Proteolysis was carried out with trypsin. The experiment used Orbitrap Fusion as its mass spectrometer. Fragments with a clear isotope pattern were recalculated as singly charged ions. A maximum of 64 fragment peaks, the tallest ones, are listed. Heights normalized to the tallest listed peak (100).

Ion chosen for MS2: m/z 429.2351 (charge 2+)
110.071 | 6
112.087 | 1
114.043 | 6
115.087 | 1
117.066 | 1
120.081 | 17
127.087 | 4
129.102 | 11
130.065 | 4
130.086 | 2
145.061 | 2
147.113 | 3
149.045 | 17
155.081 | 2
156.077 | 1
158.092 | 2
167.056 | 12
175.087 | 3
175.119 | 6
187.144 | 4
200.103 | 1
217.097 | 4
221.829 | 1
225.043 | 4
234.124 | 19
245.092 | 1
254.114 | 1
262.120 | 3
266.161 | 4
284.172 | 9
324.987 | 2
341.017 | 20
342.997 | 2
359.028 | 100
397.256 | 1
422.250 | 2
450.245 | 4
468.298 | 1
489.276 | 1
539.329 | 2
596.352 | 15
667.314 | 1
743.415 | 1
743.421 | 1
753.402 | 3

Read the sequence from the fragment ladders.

Neutral mass 856.456 Da (precursor m/z 429.2351, 2+).

The y ions, taken from the C-terminus, build up from water plus a proton (19.018):
y1 147.113: +128.095 = K
y2 284.172: +137.059 = H
y3 397.256: +113.084 = L/I
y4 468.298: +71.042 = A
y5 539.329: +71.031 = A
y6 596.352: +57.023 = G
y7 743.421: +147.069 = F
MH+ exceeds the last y ion by 114.04, corresponding to N

The matching peptide is NFGAAIHK; 856.456 Da is its calculated mass. Caveat: nothing in these steps tells L from I.

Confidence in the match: 99%
Ions assigned: 147.11 -> y1 +K, 284.17 -> y2 +H, 397.26 -> y3 +I, 468.30 -> y4 +A, 539.33 -> y5 +A, 596.35 -> y6 +G, 743.42 -> y7 +F, 262.12 -> b2 +NF, 129.10 -> y1-H2O, 130.09 -> y1-NH3, 266.16 -> y2-H2O, 245.09 -> b2-NH3, 234.12 -> a2, 200.10 -> GAA internal, 110.07 -> immonium H, 120.08 -> immonium F